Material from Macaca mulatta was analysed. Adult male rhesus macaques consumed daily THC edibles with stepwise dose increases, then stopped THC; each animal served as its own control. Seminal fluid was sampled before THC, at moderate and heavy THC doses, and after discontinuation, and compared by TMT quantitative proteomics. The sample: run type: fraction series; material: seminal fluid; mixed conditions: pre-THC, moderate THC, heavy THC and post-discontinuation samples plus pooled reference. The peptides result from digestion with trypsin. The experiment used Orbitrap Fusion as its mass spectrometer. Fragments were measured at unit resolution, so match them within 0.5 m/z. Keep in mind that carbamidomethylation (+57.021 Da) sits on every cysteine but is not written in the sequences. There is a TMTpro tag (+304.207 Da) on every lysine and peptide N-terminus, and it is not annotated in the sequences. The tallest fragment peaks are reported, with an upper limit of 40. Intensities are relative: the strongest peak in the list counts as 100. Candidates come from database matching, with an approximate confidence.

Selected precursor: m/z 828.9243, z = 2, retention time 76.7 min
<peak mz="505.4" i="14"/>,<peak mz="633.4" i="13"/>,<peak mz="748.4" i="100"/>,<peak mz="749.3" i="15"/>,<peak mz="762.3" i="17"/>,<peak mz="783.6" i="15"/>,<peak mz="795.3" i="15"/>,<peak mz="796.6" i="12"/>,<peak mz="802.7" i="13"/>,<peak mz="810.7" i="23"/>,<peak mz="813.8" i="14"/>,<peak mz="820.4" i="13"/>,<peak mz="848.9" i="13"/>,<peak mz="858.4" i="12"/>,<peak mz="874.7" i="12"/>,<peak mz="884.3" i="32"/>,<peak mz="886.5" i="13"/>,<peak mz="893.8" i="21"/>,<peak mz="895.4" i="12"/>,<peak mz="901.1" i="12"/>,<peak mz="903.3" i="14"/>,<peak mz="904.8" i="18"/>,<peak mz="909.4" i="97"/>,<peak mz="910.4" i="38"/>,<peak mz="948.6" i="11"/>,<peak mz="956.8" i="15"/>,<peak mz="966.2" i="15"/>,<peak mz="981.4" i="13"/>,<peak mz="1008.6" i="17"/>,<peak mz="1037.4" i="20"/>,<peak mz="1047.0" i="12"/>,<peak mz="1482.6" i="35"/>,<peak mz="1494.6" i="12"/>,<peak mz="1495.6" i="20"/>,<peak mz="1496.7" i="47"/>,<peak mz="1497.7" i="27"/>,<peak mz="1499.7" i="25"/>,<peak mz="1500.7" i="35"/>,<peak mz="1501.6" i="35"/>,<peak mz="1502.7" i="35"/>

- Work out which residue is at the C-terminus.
  Residue: arginine (R).

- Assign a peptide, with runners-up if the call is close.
    SLQDFAACGIDR [0.99]

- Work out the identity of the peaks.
  505.4 -> b2, 633.4 -> b3 or y11²⁺, 748.4 -> b4, 749.3 -> b4 iso1, 762.3 -> y7, 895.4 -> b5, 909.4 -> y8, 910.4 -> y8 iso1, 1037.4 -> b7, 1482.6 -> b11

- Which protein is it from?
  Prominin-like protein 1 (EGK_15594, G7MSM0), residues 617 to 628 (other genes whose proteins hold it: 3).

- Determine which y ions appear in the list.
  y7 and y8.

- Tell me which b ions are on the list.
  b2, b4, b5, b7 and b11.